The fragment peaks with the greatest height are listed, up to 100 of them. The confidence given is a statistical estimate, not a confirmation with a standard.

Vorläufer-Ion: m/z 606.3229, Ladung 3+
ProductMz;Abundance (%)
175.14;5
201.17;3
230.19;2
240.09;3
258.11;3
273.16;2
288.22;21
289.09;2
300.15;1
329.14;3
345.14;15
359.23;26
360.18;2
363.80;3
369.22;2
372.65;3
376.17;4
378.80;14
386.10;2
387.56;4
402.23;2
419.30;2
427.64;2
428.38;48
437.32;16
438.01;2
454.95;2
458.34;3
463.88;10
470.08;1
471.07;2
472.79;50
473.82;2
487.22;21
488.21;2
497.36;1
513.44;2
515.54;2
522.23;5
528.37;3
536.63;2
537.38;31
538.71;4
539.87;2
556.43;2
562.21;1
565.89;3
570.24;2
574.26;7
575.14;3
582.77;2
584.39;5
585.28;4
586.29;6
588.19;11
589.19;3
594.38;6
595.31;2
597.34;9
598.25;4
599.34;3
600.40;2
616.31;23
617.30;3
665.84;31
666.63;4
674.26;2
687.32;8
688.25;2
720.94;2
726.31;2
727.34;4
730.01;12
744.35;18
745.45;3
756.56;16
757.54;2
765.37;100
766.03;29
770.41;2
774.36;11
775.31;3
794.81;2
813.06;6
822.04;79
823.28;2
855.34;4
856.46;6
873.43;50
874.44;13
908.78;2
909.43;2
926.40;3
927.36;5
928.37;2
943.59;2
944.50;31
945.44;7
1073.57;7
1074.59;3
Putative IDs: {"[+229.1629]-QSELSVAEQEQALR": "99%"}
Modified residues: a TMT 6/10/11-plex tag on the N-terminus | Theoretical neutral mass: 1815.9529 Da | Share of listed intensity explained: 67% | Cleavages seen: 10 of 13 | Protein match: Coiled-coil domain-containing protein 22 (Ccdc22, P86182) | Protein's organism: Rattus norvegicus | Observed mass: 1815.947 Da | Residues the ladder does not order: Q1-E3, V6-A7
Assignments: 175.14 y1, 288.22 y2, 359.23 y3, 360.18 y3 isotope, 437.32 y7(2+), 463.88 b7-H2O(2+) or y8-H2O(2+), 472.79 y8(2+) or b7(2+), 487.22 y4, 488.21 y4 isotope, 522.23 y9(2+), 537.38 b8(2+), 565.89 y10(2+), 574.26 b3, 575.14 b3 isotope, 616.31 y5, 617.30 y5 isotope, 665.84 b10(2+), 687.32 b4, 688.25 b4 isotope, 726.31 y6-H2O, 727.34 y6-NH3, 730.01 b11(2+), 744.35 y6, 745.45 y6 isotope, 756.56 b12-H2O(2+), 765.37 b12(2+), 774.36 b5, 775.31 b5 isotope, 822.04 b13(2+), 873.43 y7 or b6, 944.50 b7 or y8, 1073.57 b8, 1074.59 b8 isotope

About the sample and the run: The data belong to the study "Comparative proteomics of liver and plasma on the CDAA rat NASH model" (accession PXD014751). The sample originates from Rattus norvegicus. Conditions of this sample: strain: Han Wistar (RjHan:WI); time: 12 weeks on diet; diet: CDAA and CSAA animals mixed in one TMT plex. Protease used: trypsin. Setup: Orbitrap Fusion Lumos, CID. MS2 resolution: low (0.5 m/z tolerance).